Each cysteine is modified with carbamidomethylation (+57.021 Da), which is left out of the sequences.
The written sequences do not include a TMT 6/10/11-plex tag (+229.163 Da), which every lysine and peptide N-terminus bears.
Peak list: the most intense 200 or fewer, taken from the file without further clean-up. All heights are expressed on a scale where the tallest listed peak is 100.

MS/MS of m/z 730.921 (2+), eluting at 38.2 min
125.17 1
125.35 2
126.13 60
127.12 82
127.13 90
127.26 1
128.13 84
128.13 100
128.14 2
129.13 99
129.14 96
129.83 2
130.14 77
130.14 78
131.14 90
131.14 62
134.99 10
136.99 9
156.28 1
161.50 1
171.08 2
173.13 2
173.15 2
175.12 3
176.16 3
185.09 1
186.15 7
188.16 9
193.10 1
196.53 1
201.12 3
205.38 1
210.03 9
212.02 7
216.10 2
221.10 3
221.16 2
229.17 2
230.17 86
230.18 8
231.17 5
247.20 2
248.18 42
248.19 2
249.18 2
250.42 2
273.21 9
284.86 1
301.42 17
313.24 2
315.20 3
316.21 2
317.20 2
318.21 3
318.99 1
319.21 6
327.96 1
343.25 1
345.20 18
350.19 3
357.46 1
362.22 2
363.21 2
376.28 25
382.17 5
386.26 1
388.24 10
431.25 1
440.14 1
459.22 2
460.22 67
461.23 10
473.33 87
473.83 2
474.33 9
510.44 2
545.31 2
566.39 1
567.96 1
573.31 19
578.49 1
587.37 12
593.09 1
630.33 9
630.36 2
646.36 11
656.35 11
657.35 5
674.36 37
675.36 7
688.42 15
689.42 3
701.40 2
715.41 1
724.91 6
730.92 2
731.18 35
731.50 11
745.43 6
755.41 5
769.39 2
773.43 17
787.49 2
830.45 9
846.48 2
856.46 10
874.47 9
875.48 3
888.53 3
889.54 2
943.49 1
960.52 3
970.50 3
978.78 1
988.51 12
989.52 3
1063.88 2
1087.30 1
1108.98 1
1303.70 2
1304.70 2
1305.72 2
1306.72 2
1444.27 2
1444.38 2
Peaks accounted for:
126.13 tag reporter
127.12 tag reporter
127.13 tag reporter
128.13 tag reporter
128.13 tag reporter
128.14 tag reporter
129.13 tag reporter
129.14 tag reporter
130.14 tag reporter
130.14 tag reporter
131.14 tag reporter
131.14 tag reporter
173.13 int. TV-CO
201.12 int. TV
216.10 int. TN
230.17 intact tag
231.17 intact tag 13C
317.20 a_1
345.20 b_1
376.28 y_1
460.22 b_2
461.23 b_2 13C
473.33 y_2
474.33 y_2 13C
545.31 a_3
573.31 b_3
587.37 y_3
646.36 a_4
656.35 b_4-H2O
657.35 b_4-H2O 13C
674.36 b_4
675.36 b_4 13C
688.42 y_4
689.42 y_4 13C
730.92 precursor++
745.43 a_5
755.41 b_5-H2O
773.43 b_5
787.49 y_5
846.48 a_6
856.46 b_6-H2O
874.47 b_6
875.48 b_6 13C
888.53 y_6
889.54 y_6 13C
960.52 a_7
970.50 b_7-H2O
988.51 b_7
989.52 b_7 13C
Peptide: DDLTVTNPK - 99%
Mods: only the fixed ones
Molecular formula: C58[13C]8H111N13[15N]2O21
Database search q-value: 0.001
Precursor neutral mass: 1459.827 Da
Termini: one end was not made by the enzyme
Order taken from the database: none

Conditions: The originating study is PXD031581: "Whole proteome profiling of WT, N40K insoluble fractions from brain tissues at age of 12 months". Species: Mus musculus. Sample details: run type: fraction series; material: hippocampus; time: 12 months of age; extract: RIPA-insoluble fraction (8 M urea, 2% SDS); tmt mix: wild type and N40K transgenic; fraction: 32. Proteolysis was carried out with trypsin. How were the spectra acquired? On Q Exactive HF, using HCD.